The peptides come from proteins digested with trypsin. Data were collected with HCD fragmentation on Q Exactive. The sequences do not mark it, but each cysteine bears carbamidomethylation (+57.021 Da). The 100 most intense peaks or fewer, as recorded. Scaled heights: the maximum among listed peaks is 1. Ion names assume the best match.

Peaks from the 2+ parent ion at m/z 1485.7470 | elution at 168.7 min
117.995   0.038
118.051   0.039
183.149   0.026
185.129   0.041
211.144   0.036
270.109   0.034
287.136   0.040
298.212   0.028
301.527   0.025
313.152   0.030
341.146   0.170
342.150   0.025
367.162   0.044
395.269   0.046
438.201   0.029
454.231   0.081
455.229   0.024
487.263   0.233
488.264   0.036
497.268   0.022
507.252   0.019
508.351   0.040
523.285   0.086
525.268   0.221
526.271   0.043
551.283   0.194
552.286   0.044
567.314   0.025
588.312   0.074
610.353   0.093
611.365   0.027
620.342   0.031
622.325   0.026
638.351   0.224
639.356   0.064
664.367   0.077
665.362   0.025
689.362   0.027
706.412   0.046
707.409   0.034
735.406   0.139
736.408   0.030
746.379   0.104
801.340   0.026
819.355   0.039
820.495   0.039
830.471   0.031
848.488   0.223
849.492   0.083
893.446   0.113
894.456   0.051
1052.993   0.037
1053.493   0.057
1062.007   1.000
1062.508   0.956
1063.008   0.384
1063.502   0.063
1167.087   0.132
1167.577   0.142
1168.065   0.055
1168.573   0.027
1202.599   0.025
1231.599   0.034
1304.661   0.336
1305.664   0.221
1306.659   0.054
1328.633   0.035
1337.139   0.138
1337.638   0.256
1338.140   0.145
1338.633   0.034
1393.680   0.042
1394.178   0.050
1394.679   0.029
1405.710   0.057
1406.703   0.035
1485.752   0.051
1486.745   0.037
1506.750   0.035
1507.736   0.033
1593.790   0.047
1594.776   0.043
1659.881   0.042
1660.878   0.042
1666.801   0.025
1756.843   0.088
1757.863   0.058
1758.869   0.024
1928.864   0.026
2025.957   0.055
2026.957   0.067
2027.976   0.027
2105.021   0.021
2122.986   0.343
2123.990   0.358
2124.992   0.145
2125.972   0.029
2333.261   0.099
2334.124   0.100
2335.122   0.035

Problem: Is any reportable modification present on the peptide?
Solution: No modifications to list.

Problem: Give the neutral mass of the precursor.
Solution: 2969.479 Da, obtained as 2 × (m/z − 1.00728).

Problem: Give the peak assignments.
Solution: 183.149 -> internal-LP-CO; 185.129 -> b2; 211.144 -> internal-LP; 270.109 -> internal-PDG; 298.212 -> b3; 313.152 -> internal-TPGG; 341.146 -> internal-PDGA; 342.150 -> internal-PDGA M+1; 367.162 -> internal-PPGD; 395.269 -> b4; 438.201 -> internal-PDGAP; 487.263 -> y5; 488.264 -> y5 M+1; 551.283 -> internal-PDGAPL; 552.286 -> internal-PDGAPL M+1; 567.314 -> b6; 588.312 -> y6; 610.353 -> a7; 620.342 -> b7-H2O; 638.351 -> b7; 639.356 -> b7 M+1; 689.362 -> y7; 707.409 -> a8; 735.406 -> b8; 736.408 -> b8 M+1; 746.379 -> y8; 820.495 -> a9; 830.471 -> b9-H2O; 848.488 -> b9; 849.492 -> b9 M+1; 893.446 -> y9; 894.456 -> y9 M+1; 1052.993 -> y22-H2O++; 1053.493 -> y22-NH3++; 1062.007 -> y22++; 1062.508 -> y22++ M+1; 1063.008 -> y22++ M+2; 1063.502 -> y22++ M+3; 1167.087 -> y24++; 1202.599 -> y25++; 1304.661 -> y14; 1305.664 -> y14 M+1; 1306.659 -> y14 M+2; 1328.633 -> y28-NH3++; 1337.139 -> y28++; 1337.638 -> y28++ M+1; 1338.140 -> y28++ M+2; 1338.633 -> y28++ M+3; 1393.680 -> y29++; 1394.178 -> y29++ M+1; 1394.679 -> y29++ M+2; 1405.710 -> y15; 1406.703 -> y15 M+1; 1485.752 -> parent++; 1506.750 -> y16; 1593.790 -> y17; 1666.801 -> b17; 1756.843 -> y18; 1928.864 -> y20; 2025.957 -> y21; 2026.957 -> y21 M+1; 2027.976 -> y21 M+2; 2105.021 -> y22-H2O; 2122.986 -> y22; 2123.990 -> y22 M+1; 2124.992 -> y22 M+2

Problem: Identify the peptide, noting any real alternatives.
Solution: LALPDGAPLPPGDYSTTPGGTVFGTTPGGTR [99%]

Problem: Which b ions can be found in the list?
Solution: b2, b3, b4, b6, b7, b8, b9 and b17.

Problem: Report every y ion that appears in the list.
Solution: y5, y6, y7, y8, y9, y14, y15, y16, y17, y18, y20, y21, y22, y24, y25, y28 and y29.

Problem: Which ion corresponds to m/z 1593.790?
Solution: The ion y17 accounts for m/z 1593.790: the last 17 residues (STTPGGTVFGTTPGGTR), charge 1+.

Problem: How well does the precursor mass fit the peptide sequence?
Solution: The m/z calculates to 1485.7458, so the error is +0.8 ppm.